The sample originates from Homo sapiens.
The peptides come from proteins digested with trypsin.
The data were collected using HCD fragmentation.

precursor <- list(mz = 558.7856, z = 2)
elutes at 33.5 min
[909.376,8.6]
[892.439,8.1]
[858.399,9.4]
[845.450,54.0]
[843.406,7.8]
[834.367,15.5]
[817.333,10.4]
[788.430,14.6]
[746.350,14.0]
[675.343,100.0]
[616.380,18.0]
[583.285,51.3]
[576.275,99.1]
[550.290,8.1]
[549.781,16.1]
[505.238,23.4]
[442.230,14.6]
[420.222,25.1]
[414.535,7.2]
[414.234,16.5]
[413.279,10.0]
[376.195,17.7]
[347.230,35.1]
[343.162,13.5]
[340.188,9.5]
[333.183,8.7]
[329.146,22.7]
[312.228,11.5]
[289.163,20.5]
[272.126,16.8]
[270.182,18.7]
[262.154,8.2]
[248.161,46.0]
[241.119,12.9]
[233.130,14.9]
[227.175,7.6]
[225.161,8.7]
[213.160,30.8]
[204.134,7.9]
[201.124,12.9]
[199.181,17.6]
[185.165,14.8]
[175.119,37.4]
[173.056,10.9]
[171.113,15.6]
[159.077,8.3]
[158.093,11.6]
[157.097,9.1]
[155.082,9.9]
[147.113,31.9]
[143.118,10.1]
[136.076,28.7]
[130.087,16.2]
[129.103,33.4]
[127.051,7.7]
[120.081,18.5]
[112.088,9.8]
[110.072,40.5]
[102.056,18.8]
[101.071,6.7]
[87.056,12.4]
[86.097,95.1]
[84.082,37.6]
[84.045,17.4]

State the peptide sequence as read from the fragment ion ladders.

The precursor sits at m/z 558.7856 with charge 2+, so the neutral mass is 1115.557 Da.

y fragments, read from the C-terminus, starting with one water and one proton (19.018):
y1 175.119: +156.101 = R
y2 262.154: +87.035 = S
y3 376.195: +114.041 = N
y4 505.238: +129.043 = E
y5 576.275: +71.037 = A
y6 675.343: +99.068 = V
y7 788.430: +113.087 = L/I
y8 845.450: +57.020 = G
Delta (MH+ - last y): 271.11 = possibly D + R

b series read N-terminus first; origin at a proton (1.007):
b2 173.056: +172.049 = possibly D + G
b3 272.126: +99.070 = V
b4 329.146: +57.020 = G
b5 442.230: +113.084 = L/I

The steps fix [172.049]VGLVAENSR, where a mass stands for residues that they leave open. L = Leu or Ile.

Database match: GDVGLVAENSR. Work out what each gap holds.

GD weighs 172.048, for the gap of 172.049.
Calculated mass 1115.557 Da; observed 1115.557 Da.

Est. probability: 0.99
Assignments: 84.05 immonium E-H2O | 86.10 immonium L/I | 87.06 immonium N | 102.06 immonium E | 112.09 immonium R-NH3 | 158.09 y_1-NH3 | 173.06 b_2 | 175.12 y_1 | 262.15 y_2 | 270.18 int. VGL | 272.13 b_3 | 329.15 b_4 | 376.20 y_3 | 414.23 a_5 | 442.23 b_5 | 505.24 y_4 | 549.78 precursor-H2O²⁺ | 576.28 y_5 | 675.34 y_6 | 788.43 y_7 | 845.45 y_8
Likely co-fragmented peptide: KFEEEGNPYYSSAR, charge 3, m/z 559.59; its peaks: 420.22 y_4 | 583.29 y_5 | 746.35 y_6 | 834.37 b_7 | 843.41 y_7